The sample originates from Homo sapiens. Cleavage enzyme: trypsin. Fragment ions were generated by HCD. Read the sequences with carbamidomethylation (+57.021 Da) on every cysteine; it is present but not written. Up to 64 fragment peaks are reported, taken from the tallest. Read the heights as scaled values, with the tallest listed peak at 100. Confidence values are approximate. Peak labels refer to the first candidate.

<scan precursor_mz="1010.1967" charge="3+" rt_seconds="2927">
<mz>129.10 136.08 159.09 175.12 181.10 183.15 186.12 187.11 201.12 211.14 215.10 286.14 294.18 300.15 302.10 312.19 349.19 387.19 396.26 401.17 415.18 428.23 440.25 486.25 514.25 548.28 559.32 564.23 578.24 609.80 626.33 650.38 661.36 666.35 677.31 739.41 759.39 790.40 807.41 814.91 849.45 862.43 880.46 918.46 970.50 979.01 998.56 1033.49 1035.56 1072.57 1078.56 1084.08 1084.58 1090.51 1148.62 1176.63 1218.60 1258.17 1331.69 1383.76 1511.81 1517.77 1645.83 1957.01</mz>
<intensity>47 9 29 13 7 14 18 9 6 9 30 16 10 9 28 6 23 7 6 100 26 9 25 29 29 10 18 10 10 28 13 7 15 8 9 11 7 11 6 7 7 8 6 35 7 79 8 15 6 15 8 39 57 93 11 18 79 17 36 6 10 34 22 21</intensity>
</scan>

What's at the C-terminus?
R, that is, arginine.

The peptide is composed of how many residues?
The peptide is 27 residues long.

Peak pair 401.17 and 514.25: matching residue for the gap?
Taking the difference yields 113.08, in agreement with leucine or isoleucine (L/I), residue mass 113.08.

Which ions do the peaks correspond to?
y1+ +R 175.12, y5+ 548.28, y6+ +L 661.36, y7+ +E 790.40, y8+ +Q 918.46, y9+ +D 1033.49, y10+ +G 1090.51, y11+ +K 1218.60, y11++ 609.80, y12+ +I 1331.69, y12++ 666.35, y13+ +W 1517.77, y13++ 759.39, y14+ +Q 1645.83, y17+ +PTI 1957.01, y17++ 979.01, y19++ +PI 1084.08, y21++ +GK 1176.63, y22++ +Y 1258.17, b2+ +VD 215.10, b3+ +A 286.14, b4+ +D 401.17, b5+ +I 514.25, b6+ +Y 677.31, b8+ +GK 862.43, b10+ +PI 1072.57, b14+ 1511.81, b15++ +W 849.45, y14-NH3++ 814.91, y17-NH3++ 970.50, a2+ 187.11, a5+ 486.25, int. PI-CO 183.15, int. GK 186.12, int. LS 201.12, int. PI 211.14, int. IPT-H2O 294.18, int. ADI 300.15, int. DAD 302.10, int. IPT 312.19, int. YGK 349.19, int. GKPI 396.26, int. DADI 415.18, int. IQW 428.23, int. PTIQ 440.25, int. PTIQW 626.33, int. PIPTIQ 650.38, int. PTIQWI 739.41, immonium Y 136.08, immonium W 159.09, y19++ iso1 1084.58

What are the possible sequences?
VDADIYGKPIPTIQWIKGDQELSNTAR
Assignment confidence: almost certain

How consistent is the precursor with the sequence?
Theoretical m/z = 1010.1961, thus error = +0.6 ppm.

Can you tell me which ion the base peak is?
m/z 401.17 represents b4+, namely the first 4 residues (VDAD), charge 1+.

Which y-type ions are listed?
y1, y5, y6, y7, y8, y9, y10, y11, y12, y13, y14, y17, y19, y21 and y22.

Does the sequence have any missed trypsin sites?
Yes: after K17 (1 in all).